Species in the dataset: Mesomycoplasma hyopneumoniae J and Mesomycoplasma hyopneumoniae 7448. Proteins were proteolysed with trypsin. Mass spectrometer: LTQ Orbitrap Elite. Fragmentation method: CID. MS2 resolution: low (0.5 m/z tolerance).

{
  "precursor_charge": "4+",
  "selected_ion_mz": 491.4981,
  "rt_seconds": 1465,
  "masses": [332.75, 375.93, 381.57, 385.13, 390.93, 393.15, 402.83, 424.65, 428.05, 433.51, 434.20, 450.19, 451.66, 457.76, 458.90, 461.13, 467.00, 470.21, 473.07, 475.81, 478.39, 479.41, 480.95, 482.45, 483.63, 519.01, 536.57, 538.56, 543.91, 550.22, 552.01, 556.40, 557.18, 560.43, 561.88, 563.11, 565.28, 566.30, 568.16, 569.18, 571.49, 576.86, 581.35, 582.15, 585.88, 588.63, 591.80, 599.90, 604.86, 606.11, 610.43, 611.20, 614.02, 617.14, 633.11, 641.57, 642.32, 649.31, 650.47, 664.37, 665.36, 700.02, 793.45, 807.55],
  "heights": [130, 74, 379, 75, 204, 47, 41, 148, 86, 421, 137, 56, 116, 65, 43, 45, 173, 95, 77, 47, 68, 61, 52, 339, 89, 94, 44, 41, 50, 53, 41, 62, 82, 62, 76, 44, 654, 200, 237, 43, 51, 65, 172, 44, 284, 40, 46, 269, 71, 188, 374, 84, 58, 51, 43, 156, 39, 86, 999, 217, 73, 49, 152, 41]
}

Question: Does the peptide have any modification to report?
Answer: None to report.

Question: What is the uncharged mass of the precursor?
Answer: The calculation (m/z − 1.00728) × 4 returns 1961.963 Da.

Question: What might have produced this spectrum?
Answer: FNTHDEKNLAEVGDFVK 99%

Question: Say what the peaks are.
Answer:
650.47	b11++
565.28	y5
610.43	y11++
585.88	b10++
568.16	y15+++
664.37	y6
566.30	y5 13C
793.45	y7
434.20	b11+++
332.75	y6++
665.36	y6 13C
393.15	y3

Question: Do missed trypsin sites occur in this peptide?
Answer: The peptide has 1, after K7.

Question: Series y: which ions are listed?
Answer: y3, y5, y6, y7, y11 and y15.

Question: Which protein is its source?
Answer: Small ribosomal subunit protein uS17 (rpsQ, Q4AAE9, Mesomycoplasma hyopneumoniae), residues 54 to 70.

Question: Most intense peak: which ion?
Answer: The peak at m/z 650.47 comes from b11++, that is, the first 11 residues (FNTHDEKNLAE), charge 2+.